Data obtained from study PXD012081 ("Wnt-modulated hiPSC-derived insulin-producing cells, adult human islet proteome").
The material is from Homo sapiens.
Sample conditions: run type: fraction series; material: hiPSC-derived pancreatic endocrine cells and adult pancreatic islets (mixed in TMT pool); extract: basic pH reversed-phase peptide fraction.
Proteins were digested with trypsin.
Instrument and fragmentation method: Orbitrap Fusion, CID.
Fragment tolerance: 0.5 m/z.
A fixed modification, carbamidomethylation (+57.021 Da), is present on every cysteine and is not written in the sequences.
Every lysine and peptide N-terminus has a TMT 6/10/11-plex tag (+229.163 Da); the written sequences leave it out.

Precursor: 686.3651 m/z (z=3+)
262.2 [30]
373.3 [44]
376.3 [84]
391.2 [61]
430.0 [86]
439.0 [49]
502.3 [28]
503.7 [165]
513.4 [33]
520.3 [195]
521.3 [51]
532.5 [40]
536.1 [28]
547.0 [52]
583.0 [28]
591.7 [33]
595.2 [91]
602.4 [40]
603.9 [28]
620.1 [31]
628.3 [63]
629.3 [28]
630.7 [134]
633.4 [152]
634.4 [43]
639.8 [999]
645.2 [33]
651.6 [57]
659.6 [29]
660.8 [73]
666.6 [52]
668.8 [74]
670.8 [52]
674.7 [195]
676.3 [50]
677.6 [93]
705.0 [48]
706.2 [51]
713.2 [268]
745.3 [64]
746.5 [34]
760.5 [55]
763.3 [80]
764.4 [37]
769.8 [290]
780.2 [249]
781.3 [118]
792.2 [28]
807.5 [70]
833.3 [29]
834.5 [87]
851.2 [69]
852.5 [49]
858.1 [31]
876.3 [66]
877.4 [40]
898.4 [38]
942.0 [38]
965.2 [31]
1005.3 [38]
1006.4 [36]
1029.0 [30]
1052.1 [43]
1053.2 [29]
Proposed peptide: VLAYSIESNAFIEESR
Chance of being right: 0.99
PTMs: only the fixed ones
Calculated mass: 2056.0680 Da
Intensity explained: 58%
Bond coverage: 9 of 15
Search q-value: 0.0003
Organism: Homo sapiens
Order not fixed by the main ion series: V1-Y4, S8-N9, S15-R16
Annotated peaks:
m/z 262.2: y2 +SR
m/z 520.3: y4 +EE
m/z 633.4: y5 +I
m/z 780.2: y6 +F
m/z 851.2: y7 +A
m/z 676.3: b4
m/z 763.3: b5 +S
m/z 876.3: b6 +I
m/z 1005.3: b7 +E
m/z 639.8: b10^2 +SNA
m/z 713.2: b11^2 +F
m/z 769.8: b12^2 +I
m/z 833.3: y7-H2O
m/z 745.3: b5-H2O
m/z 595.2: b9-H2O^2 or b9-NH3^2
m/z 630.7: b10-H2O^2 or b10-NH3^2
m/z 521.3: y4+i
m/z 634.4: y5+i
m/z 746.5: b5-H2O+i
m/z 764.4: b5+i
m/z 781.3: y6+i
m/z 877.4: b6+i